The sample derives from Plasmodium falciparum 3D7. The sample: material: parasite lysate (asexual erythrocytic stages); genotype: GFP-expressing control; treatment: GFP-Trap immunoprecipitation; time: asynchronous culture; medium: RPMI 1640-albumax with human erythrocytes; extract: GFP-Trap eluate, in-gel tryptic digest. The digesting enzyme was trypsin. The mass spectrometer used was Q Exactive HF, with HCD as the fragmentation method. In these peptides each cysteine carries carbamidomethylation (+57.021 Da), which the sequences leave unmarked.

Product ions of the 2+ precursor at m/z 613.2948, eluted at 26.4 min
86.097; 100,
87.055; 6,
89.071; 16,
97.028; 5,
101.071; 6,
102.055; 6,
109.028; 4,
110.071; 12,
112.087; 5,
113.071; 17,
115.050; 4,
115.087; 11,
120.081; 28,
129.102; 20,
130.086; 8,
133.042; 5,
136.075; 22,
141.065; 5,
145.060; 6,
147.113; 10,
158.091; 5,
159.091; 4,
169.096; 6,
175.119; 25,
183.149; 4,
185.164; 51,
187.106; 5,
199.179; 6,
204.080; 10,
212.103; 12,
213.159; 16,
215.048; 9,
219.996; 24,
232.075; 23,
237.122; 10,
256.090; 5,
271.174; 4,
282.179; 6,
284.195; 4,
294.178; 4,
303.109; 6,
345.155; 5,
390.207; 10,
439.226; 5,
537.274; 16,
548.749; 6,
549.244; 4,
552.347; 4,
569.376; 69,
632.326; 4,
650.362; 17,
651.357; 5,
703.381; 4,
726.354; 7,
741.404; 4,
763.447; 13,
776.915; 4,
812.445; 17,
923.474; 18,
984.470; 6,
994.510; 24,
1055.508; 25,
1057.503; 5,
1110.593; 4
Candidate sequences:
#1 ACACLLFGGTR - near certain
Modified residues: only the fixed ones | Protein match: DNA helicase (PF3D7_1211700, Q8I5T4) | Position in protein: 386-396 | Organism: Plasmodium falciparum | Measured neutral mass: 1224.575 Da
Peak annotations:
  86.097 imm(L/I)
  112.087 imm(R-NH3)
  120.081 imm(F)
  133.042 imm(C(cam))
  158.091 y1-NH3
  175.119 y1
  204.080 a2
  232.075 b2
  303.109 b3
  345.155 ACL internal
  390.207 y4
  537.274 y5
  650.362 y6
  763.447 y7
  923.474 y8
  994.510 y9